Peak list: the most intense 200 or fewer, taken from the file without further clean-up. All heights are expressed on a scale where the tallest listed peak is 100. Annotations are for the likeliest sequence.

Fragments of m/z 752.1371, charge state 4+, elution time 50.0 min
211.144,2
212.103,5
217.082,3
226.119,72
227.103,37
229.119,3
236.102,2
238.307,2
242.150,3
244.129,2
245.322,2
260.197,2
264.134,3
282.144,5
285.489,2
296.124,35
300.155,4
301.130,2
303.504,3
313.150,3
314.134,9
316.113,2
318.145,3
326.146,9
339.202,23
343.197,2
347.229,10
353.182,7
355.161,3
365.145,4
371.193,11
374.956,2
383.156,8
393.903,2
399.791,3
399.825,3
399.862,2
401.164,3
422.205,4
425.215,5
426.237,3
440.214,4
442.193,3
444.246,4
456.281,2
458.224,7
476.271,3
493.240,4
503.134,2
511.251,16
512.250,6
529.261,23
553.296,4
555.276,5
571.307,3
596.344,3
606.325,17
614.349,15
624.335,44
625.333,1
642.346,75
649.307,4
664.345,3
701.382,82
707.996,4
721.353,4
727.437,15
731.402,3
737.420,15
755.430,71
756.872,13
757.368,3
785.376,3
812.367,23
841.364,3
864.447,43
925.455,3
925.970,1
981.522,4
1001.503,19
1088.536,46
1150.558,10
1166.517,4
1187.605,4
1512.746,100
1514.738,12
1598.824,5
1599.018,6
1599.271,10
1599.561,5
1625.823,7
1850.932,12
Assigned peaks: 260.197 y2 +LK, 347.229 y3 +S, 476.271 y4 +E, 701.382 y6 +PQ, 864.447 y7 +Y, 1001.503 y8 +H, 1088.536 y9 +S, 1187.605 y10 +V, 1512.746 y13 +PNN, 756.872 y13^2, 1625.823 y14 +L, 1850.932 y16 +PQ, 925.970 y16^2, 211.144 b2 +IP, 571.307 b6, 642.346 b7 +A, 755.430 b8 +L, 981.522 b10 +PE, 553.296 b6-H2O, 624.335 b7-H2O, 737.420 b8-H2O, 614.349 a7, 727.437 a8, 212.103 internal PN, 217.082 internal ES, 226.119 internal PQ, 227.103 internal PE, 242.150 internal QL, 282.144 internal PTT-H2O, 296.124 internal PES-H2O, 300.155 internal PTT, 301.130 internal HY, 313.150 internal SPQ, 314.134 internal PES, 326.146 internal PNN, 339.202 internal PQL, 343.197 internal ASAL, 355.161 internal PQE, 371.193 internal PTTA, 401.164 internal PESS, 425.215 internal PNNV, 426.237 internal SPQL, 442.193 internal PQES, 458.224 internal QESL, 512.250 internal PNNVS, 529.261 internal PTTASA, 555.276 internal PQESL, 649.307 internal PNNVSH, 664.345 internal PQLPNN, 625.333 b7-H2O iso1, 757.368 y13^2 iso1
Match: IPTTASALPESSPQLPNNVSHYPQESLK
Confidence: 99%
PTMs: none | Theoretical neutral mass: 3004.5142 Da | Mass error: +1.7 ppm | Bond coverage: 16 of 27 | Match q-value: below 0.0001 | Taxon: Schistosoma mansoni | Observed mass: 3004.519 Da

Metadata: The sample derives from Schistosoma mansoni. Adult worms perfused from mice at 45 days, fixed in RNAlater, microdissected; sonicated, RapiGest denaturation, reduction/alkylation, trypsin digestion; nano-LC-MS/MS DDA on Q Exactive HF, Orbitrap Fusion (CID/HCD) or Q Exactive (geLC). Recorded for this sample: material: esophageal fragment; time: adult, 45 days after mouse infection. Proteins were subjected to digestion with trypsin.